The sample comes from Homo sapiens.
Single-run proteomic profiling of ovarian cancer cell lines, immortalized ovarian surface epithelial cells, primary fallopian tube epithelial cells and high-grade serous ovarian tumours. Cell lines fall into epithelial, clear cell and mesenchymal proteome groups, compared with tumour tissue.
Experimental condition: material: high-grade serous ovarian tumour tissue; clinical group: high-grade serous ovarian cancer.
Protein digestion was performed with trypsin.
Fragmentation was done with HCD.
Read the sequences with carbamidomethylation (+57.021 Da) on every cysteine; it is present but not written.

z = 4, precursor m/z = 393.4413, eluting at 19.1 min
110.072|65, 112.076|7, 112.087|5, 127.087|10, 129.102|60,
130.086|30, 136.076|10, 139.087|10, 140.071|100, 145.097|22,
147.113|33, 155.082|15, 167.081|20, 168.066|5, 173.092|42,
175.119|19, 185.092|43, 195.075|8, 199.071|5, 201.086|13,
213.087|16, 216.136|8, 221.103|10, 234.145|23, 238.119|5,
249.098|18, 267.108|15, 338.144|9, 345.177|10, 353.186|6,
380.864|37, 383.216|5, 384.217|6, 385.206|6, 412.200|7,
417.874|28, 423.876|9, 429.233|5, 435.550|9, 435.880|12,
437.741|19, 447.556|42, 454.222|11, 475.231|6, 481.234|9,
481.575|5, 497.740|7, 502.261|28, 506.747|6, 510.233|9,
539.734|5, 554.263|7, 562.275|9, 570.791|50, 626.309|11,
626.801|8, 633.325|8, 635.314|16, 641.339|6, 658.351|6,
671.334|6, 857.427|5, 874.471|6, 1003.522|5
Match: ETAEHENRELQSK (99%)
Modifications: none
Precursor mass error: -1.4 ppm
Matched intensity: 57%
Backbone bonds with an ion: 8 of 12
Neutral mass: 1569.736 Da
Fragment annotation: immonium H 110.072 | immonium R-NH3 112.087 | y(1)-H2O 129.102 | y(1)-NH3 130.086 | y(1) 147.113 | y(3)-NH3(2+) 173.092 | internal AE 201.086 | b(2)-H2O 213.087 | y(2)-H2O 216.136 | y(2) 234.145 | internal EH-H2O 249.098 | internal EH 267.108 | internal AEH 338.144 | y(3)-NH3 345.177 | y(9)(3+) 380.864 | y(10)(3+) 423.876 | y(7)(2+) 437.741 | y(11)(3+) 447.556 | y(12)(3+) 481.234 | y(8)(2+) 502.261 | b(9)-H2O(2+) 539.734 | y(9)-NH3(2+) 562.275 | y(9)(2+) 570.791 | y(10)-H2O(2+) 626.309 | y(10)-NH3(2+) 626.801 | y(10)(2+) 635.314 | y(7) 874.471 | y(8) 1003.522